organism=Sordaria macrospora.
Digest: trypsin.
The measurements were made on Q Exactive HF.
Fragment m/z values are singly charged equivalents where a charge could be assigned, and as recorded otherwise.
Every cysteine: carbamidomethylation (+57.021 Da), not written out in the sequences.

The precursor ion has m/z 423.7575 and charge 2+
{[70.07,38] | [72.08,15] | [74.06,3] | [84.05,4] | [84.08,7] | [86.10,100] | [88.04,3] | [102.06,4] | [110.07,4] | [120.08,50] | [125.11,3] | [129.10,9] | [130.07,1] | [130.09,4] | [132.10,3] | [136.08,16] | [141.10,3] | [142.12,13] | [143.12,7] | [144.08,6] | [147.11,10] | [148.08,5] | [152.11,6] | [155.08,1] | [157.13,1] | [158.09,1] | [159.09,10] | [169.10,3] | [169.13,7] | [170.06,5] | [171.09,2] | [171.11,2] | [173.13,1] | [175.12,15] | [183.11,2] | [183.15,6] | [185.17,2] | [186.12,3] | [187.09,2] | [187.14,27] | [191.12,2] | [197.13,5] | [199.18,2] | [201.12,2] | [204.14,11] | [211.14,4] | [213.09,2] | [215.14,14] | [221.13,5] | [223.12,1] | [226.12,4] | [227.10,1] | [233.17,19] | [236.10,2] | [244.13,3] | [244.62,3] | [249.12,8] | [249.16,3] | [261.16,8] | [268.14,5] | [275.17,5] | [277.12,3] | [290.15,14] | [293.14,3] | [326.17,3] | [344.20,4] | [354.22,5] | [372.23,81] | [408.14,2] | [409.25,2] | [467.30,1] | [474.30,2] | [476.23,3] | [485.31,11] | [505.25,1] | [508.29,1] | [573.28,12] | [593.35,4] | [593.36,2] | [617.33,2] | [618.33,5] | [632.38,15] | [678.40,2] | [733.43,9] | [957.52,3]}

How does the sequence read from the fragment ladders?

Precursor (2+) at m/z 423.7575: neutral mass 845.500 Da.

y ions, from the C-terminus, starting at water plus a proton (19.018):
y1 147.11: +128.09 = K
y2 204.14: +57.03 = G
y3 275.17: +71.03 = A
y4 372.23: +97.06 = P
y5 485.31: +113.08 = L/I
y6 632.38: +147.07 = F
y7 733.43: +101.05 = T
Beyond the last y ion, up to the whole peptide (MH+): 113.08 = L/I

It matches LTFLPAGK, which is 845.501 Da by calculation. The steps do not tell L from I, so the letters chosen there are not shown by the ladders.

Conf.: 99%
Assigned peaks: 70.07 (immonium P), 74.06 (immonium T), 84.08 (immonium K-NH3), 86.10 (immonium L/I), 120.08 (immonium F), 129.10 (y(1)-H2O), 130.09 (y(1)-NH3), 141.10 (int PA-CO), 147.11 (y(1)), 169.10 (int PA), 183.15 (int LP-CO), 186.12 (y(2)-H2O), 187.14 (a(2)), 197.13 (b(2)-H2O), 204.14 (y(2)), 211.14 (int LP), 215.14 (b(2)), 221.13 (int TF-CO), 226.12 (int PAG), 233.17 (int FL-CO), 249.12 (int TF), 261.16 (int FL), 275.17 (y(3)), 344.20 (b(3)-H2O), 354.22 (y(4)-H2O), 372.23 (y(4)), 485.31 (y(5)), 632.38 (y(6)), 733.43 (y(7))